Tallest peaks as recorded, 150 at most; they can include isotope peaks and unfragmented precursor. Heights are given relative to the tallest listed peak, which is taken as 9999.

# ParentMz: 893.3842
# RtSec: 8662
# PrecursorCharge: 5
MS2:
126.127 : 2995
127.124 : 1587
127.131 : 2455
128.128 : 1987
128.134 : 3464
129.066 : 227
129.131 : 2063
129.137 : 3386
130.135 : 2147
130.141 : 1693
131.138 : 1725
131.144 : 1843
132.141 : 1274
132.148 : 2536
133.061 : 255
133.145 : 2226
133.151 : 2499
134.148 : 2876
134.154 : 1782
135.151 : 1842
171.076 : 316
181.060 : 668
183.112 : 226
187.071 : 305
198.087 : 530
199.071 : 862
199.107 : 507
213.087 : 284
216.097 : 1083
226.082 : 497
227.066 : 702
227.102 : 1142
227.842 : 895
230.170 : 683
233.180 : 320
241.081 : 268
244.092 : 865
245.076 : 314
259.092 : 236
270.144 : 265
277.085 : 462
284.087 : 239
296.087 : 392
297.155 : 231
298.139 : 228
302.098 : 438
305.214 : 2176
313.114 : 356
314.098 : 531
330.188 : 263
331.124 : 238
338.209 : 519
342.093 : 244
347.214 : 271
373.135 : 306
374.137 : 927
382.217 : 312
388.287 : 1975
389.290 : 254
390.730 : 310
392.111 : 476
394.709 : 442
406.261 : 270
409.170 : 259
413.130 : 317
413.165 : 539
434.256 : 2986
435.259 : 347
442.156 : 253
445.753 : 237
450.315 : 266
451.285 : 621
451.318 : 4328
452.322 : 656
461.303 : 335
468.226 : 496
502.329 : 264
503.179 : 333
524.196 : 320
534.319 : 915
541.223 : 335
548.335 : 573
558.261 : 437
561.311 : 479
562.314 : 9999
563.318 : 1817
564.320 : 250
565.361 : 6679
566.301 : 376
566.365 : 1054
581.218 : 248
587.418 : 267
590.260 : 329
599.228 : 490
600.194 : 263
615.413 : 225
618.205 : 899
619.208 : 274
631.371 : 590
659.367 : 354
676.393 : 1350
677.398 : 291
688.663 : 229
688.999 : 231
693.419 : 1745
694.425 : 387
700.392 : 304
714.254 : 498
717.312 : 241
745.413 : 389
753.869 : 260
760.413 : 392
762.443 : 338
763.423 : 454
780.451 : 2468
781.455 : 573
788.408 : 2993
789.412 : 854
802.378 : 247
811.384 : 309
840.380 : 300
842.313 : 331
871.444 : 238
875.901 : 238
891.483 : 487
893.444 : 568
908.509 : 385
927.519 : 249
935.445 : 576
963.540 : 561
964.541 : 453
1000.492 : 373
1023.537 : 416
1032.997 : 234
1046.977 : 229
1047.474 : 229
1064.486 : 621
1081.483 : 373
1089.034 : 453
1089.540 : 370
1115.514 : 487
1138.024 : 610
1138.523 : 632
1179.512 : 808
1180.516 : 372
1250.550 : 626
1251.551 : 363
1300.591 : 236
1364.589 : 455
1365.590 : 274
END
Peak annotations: 451.318 (y1 +K[TMTpro]) | 565.361 (y2 +N) | 693.419 (y3 +Q) | 347.214 (y3^2) | 780.451 (y4 +S) | 390.730 (y4^2) | 908.509 (y5 +Q) | 1023.537 (y6 +D) | 434.256 (b1 +[TMTpro]-E) | 562.314 (b2 +Q) | 659.367 (b3 +P) | 788.408 (b4 +E) | 935.445 (b5 +M[Oxidation]) | 1064.486 (b6 +E) | 1179.512 (b7 +D) | 1250.550 (b8 +A) | 1364.589 (b9 +N) | 1046.977 (b12^2 +S[Phospho]EK[TMTpro]) | 548.335 (y2-NH3) | 676.393 (y3-NH3) | 762.443 (y4-H2O) | 763.423 (y4-NH3) | 382.217 (y4-NH3^2) | 891.483 (y5-NH3) | 445.753 (y5-H2O^2) | 753.869 (y11-H3PO4^2) | 871.444 (b5-CH4SO) | 1000.492 (b6-CH4SO) | 1115.514 (b7-CH4SO) | 1300.591 (b9-CH4SO) | 1081.483 (b13-H3PO4^2) | 1138.024 (b14-H3PO4^2) | 406.261 (a1) | 534.319 (a2) | 631.371 (a3) | 760.413 (a4) | 187.071 (int DA) | 198.087 (int QS-H2O) | 199.107 (int PE-CO) | 216.097 (int QS) | 226.082 (int NE-H2O) | 227.066 (int ED-H2O) | 227.102 (int PE) | 241.081 (int EE-H2O) | 244.092 (int NE) | 245.076 (int ED) | 259.092 (int EE) | 277.085 (int EM[Oxidation]) | 313.114 (int DQS-H2O) | 331.124 (int DQS) | 373.135 (int NEE) | 374.137 (int PEM[Oxidation]) | 392.111 (int M[Oxidation]ED) | 503.179 (int PEM[Oxidation]E) | 618.205 (int PEM[Oxidation]ED) | 305.214 (intact tag) | 126.127 (reporter ion) | 127.124 (reporter ion) | 127.131 (reporter ion) | 128.128 (reporter ion) | 128.134 (reporter ion) | 129.131 (reporter ion) | 129.137 (reporter ion) | 130.135 (reporter ion) | 130.141 (reporter ion) | 131.138 (reporter ion) | 131.144 (reporter ion) | 132.141 (reporter ion) | 132.148 (reporter ion) | 133.145 (reporter ion) | 133.151 (reporter ion) | 134.148 (reporter ion) | 134.154 (reporter ion) | 135.151 (reporter ion) | 435.259 (b1 13C) | 452.322 (y1 13C) | 563.318 (b2 13C) | 564.320 (b2 13C2) | 566.365 (y2 13C) | 619.208 (int PEM[Oxidation]ED 13C) | 677.398 (y3-NH3 13C) | 694.425 (y3 13C) | 781.455 (y4 13C) | 789.412 (b4 13C) | 1047.474 (b12^2 13C) | 1138.523 (b14-H3PO4^2 13C) | 1180.516 (b7 13C) | 1251.551 (b8 13C) | 1365.590 (b9 13C)
Candidates:
1. [TMTpro]-EQPEM[Oxidation]EDANS[Phospho]EK[TMTpro]S[Phospho]INEENGEVS[Phospho]EDQSQNK[TMTpro] 95%
Molecular formula: C153[13C]21H282N41[15N]6O80P3S
Monoisotopic mass: 4461.8903 Da
Precursor mass error: -1.3 ppm
Share of listed intensity explained: 82%
Protein match: Serine/threonine-protein kinase PRP4 homolog (PRP4K, Q13523)
Location: 11-39
Taxon: Homo sapiens
Neutral mass: 4461.885 Da

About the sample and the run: The sample was taken from Homo sapiens. Experimental condition: method: TMTpro 18-plex, Orbitrap HCD MS2. Proteins were cut into peptides with trypsin. MS/MS fragmentation: HCD.